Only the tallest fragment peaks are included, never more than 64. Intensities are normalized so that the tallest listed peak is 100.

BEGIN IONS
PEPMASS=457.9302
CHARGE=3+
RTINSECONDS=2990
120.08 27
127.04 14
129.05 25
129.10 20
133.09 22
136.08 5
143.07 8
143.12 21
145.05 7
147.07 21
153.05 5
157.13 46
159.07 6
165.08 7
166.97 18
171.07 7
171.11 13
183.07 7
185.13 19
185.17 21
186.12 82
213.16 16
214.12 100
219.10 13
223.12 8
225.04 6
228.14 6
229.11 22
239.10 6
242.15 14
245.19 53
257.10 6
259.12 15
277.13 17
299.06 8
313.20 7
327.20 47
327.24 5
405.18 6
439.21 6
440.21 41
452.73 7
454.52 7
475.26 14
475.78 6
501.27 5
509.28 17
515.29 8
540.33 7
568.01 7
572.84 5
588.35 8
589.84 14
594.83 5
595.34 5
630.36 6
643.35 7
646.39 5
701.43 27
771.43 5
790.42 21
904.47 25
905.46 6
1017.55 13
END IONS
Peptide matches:
* LAGIINFQRPKD, probability 99%
Mods: none; Chemical formula: C62H102N18O17; Calculated mass: 1370.7670 Da; Error: +1.3 ppm; Cleavages seen: 7 of 11; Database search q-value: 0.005; Source protein: 26S proteasome non-ATPase regulatory subunit 12 (PSMD12, O00232); Protein positions: 409-420; Species: Homo sapiens; Neutral mass: 1370.769 Da; Residues the ladder does not order: L1-A2, R9-D12
Marked peaks:
  515.29 y4
  643.35 y5
  790.42 y6
  904.47 y7
  452.73 y7^2
  1017.55 y8
  509.28 y8^2
  185.13 b2
  242.15 b3
  157.13 a2
  120.08 F immonium

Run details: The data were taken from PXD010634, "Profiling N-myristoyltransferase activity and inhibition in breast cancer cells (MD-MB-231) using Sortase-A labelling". Organism of origin: Homo sapiens. Sample conditions: strain: MDA-MB-231; material: cell lysate; treatment: IMP-1088 (NMT inhibitor); dose: 100 nM; time: 24 h; medium: low-glucose DMEM with 10% FBS; extract: no SrtA control, biotin peptide enrichment. The protein sample was treated with trypsin for digestion. Spectra were recorded on Q Exactive using HCD fragmentation.